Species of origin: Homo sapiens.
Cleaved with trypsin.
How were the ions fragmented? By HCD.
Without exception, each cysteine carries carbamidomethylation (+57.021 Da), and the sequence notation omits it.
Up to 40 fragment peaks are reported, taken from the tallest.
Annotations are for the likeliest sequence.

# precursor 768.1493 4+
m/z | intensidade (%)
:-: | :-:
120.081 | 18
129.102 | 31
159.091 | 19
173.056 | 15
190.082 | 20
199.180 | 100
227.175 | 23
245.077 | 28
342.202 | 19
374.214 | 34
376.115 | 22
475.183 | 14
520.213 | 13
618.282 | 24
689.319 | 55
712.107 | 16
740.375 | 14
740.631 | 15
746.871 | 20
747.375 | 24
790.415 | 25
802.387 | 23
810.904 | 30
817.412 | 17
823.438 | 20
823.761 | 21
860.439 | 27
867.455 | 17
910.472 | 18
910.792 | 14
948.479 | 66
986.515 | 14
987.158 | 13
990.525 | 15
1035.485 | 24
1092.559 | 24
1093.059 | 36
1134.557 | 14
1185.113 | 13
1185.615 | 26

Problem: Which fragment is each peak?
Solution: 374.214 = y3 +AQR; 618.282 = y5 +ED; 689.319 = y6 +A; 817.412 = y7 +K; 1035.485 = y9 +SM; 1134.557 = y10 +V; 746.871 = y13^2 +TKE; 810.904 = y14^2 +Q; 860.439 = y15^2 +V; 990.525 = y17^2 +FL; 1092.559 = y19^2 +GF; 1185.113 = y21^2 +GK; 790.415 = y21^3; 823.438 = y22^3 +V; 948.479 = y25^3 +DEM; 227.175 = b2 +LI; 342.202 = b3 +D; 802.387 = y14-NH3^2; 740.375 = b7-H2O; 199.180 = a2; 245.077 = int DE; 376.115 = int DEM; 475.183 = int DEMV; 120.081 = F immonium; 747.375 = y13^2 iso1; 1093.059 = y19^2 iso1; 1185.615 = y21^2 iso1

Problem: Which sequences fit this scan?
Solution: LIDEMVGKGFFLVQTKEVSMKAEDAQR (99%)